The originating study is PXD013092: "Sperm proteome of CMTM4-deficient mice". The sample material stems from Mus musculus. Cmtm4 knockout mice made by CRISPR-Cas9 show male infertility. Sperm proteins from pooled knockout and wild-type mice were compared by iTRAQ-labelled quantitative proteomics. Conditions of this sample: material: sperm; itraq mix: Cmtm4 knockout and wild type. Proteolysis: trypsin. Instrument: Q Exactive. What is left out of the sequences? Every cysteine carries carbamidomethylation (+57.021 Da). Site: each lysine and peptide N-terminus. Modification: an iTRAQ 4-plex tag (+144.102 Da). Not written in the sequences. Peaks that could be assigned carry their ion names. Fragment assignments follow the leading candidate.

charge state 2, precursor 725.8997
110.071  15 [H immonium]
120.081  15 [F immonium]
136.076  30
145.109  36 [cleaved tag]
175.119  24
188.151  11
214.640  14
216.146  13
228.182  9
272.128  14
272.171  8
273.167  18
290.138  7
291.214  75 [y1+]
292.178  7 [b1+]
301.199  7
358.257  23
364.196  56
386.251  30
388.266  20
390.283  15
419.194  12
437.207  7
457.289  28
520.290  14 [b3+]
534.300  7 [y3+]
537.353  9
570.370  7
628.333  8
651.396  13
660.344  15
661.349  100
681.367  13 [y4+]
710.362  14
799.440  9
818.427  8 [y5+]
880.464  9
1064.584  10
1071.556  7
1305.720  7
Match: FVEIHFNEK
Estimated confidence: 99%
Competing matches: none found
Source protein: Unconventional myosin-VI (Myo6, Q64331)
Position in protein: 209-217
Taxon: Mus musculus